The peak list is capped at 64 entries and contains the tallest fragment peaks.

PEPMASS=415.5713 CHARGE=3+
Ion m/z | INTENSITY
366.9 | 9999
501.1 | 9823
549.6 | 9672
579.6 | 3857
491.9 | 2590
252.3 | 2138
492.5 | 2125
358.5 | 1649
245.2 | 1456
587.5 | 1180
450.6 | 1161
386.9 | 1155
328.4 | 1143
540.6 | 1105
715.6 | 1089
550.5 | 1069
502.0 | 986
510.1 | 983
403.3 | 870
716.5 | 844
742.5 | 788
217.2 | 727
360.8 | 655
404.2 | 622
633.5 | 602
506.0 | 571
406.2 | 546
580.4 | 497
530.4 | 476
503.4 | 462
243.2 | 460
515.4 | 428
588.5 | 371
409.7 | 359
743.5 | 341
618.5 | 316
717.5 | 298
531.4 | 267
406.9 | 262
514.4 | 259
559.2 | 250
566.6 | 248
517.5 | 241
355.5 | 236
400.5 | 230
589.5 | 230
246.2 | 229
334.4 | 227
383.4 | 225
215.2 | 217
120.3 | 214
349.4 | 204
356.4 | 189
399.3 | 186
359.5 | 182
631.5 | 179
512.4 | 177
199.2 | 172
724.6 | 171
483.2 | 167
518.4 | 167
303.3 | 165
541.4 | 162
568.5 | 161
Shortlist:
  FPTALPDSLRK (99%)
Modifications: none
Calculated mass: 1243.6925 Da
Marked peaks: 366.9 (y10+++); 501.1 (y9++); 549.6 (y10++); 491.9 (y9-H2O++); 252.3 (y4++); 358.5 (y6++); 245.2 (b2); 450.6 (y8++); 328.4 (b3-H2O or y9-H2O+++); 715.6 (y6); 742.5 (b7); 217.2 (a2); 530.4 (b5); 503.4 (y4); 743.5 (b7 13C); 618.5 (y5)

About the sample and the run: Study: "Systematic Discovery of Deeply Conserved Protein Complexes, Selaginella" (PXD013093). The sample is from Selaginella moellendorffii. Sample details: run type: fraction series; material: green tissue; extract: native protein extract, size exclusion chromatography; fraction: SEC fraction 26. Protein cleavage by trypsin. The instrument used was Orbitrap Fusion Lumos. MS2 resolution: low (0.5 m/z tolerance).